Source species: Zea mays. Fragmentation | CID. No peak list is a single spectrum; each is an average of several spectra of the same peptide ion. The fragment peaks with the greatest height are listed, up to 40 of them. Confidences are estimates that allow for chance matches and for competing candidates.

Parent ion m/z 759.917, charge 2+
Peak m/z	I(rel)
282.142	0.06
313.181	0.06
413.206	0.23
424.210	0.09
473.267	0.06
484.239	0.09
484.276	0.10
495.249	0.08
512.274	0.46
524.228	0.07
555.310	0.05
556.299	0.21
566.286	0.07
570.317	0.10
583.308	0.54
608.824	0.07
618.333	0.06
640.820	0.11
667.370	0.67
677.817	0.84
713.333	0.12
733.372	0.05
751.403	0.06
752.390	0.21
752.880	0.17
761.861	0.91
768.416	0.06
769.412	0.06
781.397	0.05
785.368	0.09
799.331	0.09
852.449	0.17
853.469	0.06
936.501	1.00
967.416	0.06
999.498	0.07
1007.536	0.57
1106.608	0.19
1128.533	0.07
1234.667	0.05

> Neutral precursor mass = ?
First m/z − 1.00728, then × 2: 1517.819 Da.

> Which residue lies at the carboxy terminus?
Lysine (K).

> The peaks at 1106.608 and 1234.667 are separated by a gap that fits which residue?
Difference 128.059, in line with glutamine (Q) (residue mass 128.059).

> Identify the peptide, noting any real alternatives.
AAAAQVAPATPPPATGK (prob. 99%)

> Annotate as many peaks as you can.
* 473.267 = y5
* 570.317 = y6
* 667.370 = y7
* 768.416 = y8
* 936.501 = y10
* 1007.536 = y11
* 1106.608 = y12
* 1234.667 = y13
* 413.206 = b5
* 512.274 = b6
* 583.308 = b7
* 751.403 = b9
* 852.449 = b10
* 608.824 = y13-H2O^2
* 495.249 = b6-NH3
* 566.286 = b7-NH3
* 484.276 = a6
* 555.310 = a7
* 424.210 = internal-PPATG